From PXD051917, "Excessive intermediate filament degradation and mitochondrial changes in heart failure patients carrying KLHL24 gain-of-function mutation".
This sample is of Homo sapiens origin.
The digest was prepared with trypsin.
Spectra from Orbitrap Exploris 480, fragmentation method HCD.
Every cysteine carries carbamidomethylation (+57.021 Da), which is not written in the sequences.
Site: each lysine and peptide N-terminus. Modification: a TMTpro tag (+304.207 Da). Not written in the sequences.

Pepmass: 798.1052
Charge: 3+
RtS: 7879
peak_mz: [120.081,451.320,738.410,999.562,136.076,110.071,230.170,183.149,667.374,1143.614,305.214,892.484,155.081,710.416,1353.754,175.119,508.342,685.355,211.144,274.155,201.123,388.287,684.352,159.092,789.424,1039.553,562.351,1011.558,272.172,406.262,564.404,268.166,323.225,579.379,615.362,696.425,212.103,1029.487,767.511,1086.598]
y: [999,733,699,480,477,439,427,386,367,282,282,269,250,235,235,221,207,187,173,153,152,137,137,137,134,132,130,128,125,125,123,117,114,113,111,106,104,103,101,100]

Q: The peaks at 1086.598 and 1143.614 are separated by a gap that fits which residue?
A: The gap comes to 57.016. The residue that fits is glycine (G), residue mass 57.021.

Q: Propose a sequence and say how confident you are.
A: TFGGAPGFPLGSPLSSPVFPR
Reliability: 99%
Other contenders: n/a

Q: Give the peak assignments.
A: 175.119 y1+, 272.172 y2+, 615.362 y5+, 789.424 y7+, 999.562 y9+, 1086.598 y10+, 1143.614 y11+, 1353.754 y13+, 406.262 b1+, 667.374 b4+, 738.410 b5+, 892.484 b7+, 1039.553 b8+, 710.416 a5+, 1011.558 a8+, 155.081 PG internal, 183.149 PL-CO internal, 201.123 LS internal, 211.144 PL internal, 268.166 PLG internal, 120.081 imm F, 305.214 tag ion

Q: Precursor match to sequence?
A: The theoretical value, m/z 798.1043, yields a relative error of +1.1 ppm.

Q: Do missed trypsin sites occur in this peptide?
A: None present.